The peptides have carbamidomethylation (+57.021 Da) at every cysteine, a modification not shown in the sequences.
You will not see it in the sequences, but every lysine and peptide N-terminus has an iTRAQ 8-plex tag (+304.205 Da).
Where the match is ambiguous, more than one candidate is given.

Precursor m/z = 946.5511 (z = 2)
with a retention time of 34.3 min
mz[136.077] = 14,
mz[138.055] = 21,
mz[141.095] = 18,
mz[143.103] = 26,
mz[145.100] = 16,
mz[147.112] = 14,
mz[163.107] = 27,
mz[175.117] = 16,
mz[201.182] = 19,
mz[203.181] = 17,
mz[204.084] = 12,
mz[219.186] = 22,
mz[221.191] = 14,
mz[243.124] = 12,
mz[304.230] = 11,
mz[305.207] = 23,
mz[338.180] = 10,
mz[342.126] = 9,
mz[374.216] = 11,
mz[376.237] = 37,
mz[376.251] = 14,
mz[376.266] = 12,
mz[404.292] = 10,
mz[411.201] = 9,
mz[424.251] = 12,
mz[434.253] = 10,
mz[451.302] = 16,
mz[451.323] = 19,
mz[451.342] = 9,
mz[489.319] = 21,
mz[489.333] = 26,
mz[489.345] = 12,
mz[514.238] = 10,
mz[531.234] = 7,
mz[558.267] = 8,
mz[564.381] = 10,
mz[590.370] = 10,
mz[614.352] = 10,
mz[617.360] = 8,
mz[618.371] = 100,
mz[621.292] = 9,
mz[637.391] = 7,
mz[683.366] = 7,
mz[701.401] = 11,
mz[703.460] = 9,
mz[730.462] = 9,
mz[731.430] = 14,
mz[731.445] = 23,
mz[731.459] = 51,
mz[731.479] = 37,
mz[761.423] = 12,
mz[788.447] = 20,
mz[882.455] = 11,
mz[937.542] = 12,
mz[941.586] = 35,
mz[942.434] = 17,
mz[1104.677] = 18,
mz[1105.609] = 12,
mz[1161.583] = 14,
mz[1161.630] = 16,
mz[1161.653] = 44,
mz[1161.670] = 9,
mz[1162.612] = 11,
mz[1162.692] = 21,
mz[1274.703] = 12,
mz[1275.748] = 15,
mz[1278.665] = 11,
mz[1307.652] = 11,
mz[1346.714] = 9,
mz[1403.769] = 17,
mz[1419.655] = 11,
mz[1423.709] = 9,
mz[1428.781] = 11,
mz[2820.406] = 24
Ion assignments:
immonium Y 136.077
b1 376.251
y1 451.323
b2 489.333
a3 590.370
b3 618.371
y3 701.401
a4 703.460
b4 731.459
y4 788.447
precursor-H2O²⁺ 937.542
b6 941.586
b7 1104.677
y7 1161.653
y9 1403.769
Putative peptide: ALELPLYSSYK, 0.99
Calculated mass: 1891.0916 Da
Error: -2.1 ppm
Bond coverage: 8 of 10
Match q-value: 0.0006
Stretches of unproven order: P5-L6, S9-Y10

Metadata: Origin (species): Arachis hypogaea. Digested with trypsin. Instrument of acquisition: TripleTOF 5600.